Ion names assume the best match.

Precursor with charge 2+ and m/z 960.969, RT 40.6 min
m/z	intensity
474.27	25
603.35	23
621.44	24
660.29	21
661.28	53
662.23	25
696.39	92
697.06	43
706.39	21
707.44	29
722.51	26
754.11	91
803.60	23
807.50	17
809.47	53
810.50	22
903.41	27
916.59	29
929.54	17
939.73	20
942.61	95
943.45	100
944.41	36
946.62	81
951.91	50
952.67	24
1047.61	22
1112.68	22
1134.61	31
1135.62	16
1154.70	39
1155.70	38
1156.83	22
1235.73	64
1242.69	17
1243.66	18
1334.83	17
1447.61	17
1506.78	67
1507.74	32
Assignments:
ion	m/z
y4	474.27
y5	621.44
y6	722.51
y7	809.47
y8	946.62
y9	1047.61
y10	1134.61
y11	1235.73
y12	1334.83
y13^2	696.39
y14	1506.78
y14^2	754.11
y15^2	803.60
y17^2	903.41
b11	1112.68
b14	1447.61
y5-H2O	603.35
y8-NH3	929.54
p-H2O^2	951.91
y7 13C	810.50
y10 13C	1135.62
y14 13C	1507.74
Peptide: DSLVN(+0.98)GVTSTHSTFTTPR (prob. 98%)
Modifications: deamidation on N5
Calculated monoisotopic mass: 1919.9225 Da
Intensity explained: 57%
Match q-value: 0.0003
Source protein: Polysaccharide deacetylase (H641_04089, U1GJT3)
Organism: Cutibacterium granulosum

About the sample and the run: The sample comes from Cutibacterium granulosum DSM 20700. Digestion of the proteins employed trypsin. Fragmentation: CID; instrument: Orbitrap Fusion Lumos. Low-resolution MS/MS; allow 0.5 m/z on fragment masses.